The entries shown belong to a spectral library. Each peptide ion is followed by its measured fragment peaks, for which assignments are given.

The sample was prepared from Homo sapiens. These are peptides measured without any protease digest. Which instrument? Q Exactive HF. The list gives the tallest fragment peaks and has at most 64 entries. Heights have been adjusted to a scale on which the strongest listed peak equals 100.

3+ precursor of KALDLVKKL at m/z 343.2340
72.0820	31	imm. V
84.0820	94	imm. K-NH3
86.0970	100	imm. L/I
88.0760	10	?
97.0660	11	?
100.1130	6	?
109.0660	7	?
111.0450	8	?
113.0600	7	?
120.0820	8	?
123.0810	8	?
129.1030	44	?
130.7890	6	?
130.7960	12	?
130.8050	7	?
132.1020	7	y1+
139.0760	13	?
151.0760	6	?
153.0910	6	?
155.0710	6	?
155.1180	5	?
157.1340	20	?
167.1070	6	?
169.0860	9	?
170.1180	6	?
179.1070	5	?
181.0870	7	?
183.1130	11	b2-NH3+
185.1290	4	?
185.1660	6	?
199.0970	5	?
209.1820	8	?
224.1650	4	?
228.1720	6	?
239.1290	7	?
249.1130	29	?
251.1280	6	?
257.1980	5	?
260.1980	11	y2+
263.1290	5	?
267.1230	4	?
273.1480	5	?
281.1380	6	?
290.1760	4	?
291.1240	7	?
307.1540	5	?
308.1860	54	?
309.1350	18	?
309.1710	9	?
325.1640	5	?
325.2130	29	?
327.1450	6	?
361.0270	5	?
388.2920	15	y3+
411.2250	19	b4-NH3+
428.2520	6	b4+
487.3620	4	y4+
523.1580	6	?
581.3120	15	?
687.3680	7	?
687.4430	7	?
715.4740	8	y6+
726.3480	4	?
786.5190	4	?
Reliability: confident

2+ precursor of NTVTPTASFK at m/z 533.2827
74.0610	19	imm. T
83.7040	8	?
83.7110	8	?
84.0450	13	?
84.0820	71	imm. K-NH3
86.0970	37	?
87.0560	13	a1+
101.0720	7	?
102.0560	10	?
110.0720	19	?
120.0810	16	imm. F
129.0660	13	?
129.1030	100	y1-H2O+
130.0870	7	y1-NH3+
130.7750	7	?
130.7870	16	?
136.0760	72	?
143.0820	22	?
147.1130	11	y1+
155.0820	8	?
171.0770	23	?
173.0930	20	?
173.1290	21	?
175.0720	16	?
183.0770	9	?
183.1130	8	?
187.1080	26	?
198.0880	24	b2-H2O+
199.1080	7	?
201.0880	8	?
201.1240	22	?
209.5250	8	?
215.1030	9	?
215.1390	13	?
223.1080	13	?
269.1610	26	?
270.1090	7	?
270.1450	11	int PTA
297.1560	22	b3-H2O+
303.2140	7	?
315.1660	11	b3+
339.1670	12	?
341.2180	7	?
375.1990	58	?
381.2140	14	y3+
405.1770	7	?
416.3000	12	?
431.1890	50	?
444.2820	10	?
452.2510	10	y4+
458.2210	32	?
529.3840	12	?
616.4150	40	?
650.3520	100	y6+
659.3720	15	?
689.3830	6	?
707.3720	8	?
733.3890	6	y7-H2O+
751.4000	95	y7+
779.4770	12	?
850.4670	49	y8+
852.4440	11	?
866.5110	16	?
1065.7300	7	?
Reliability: confident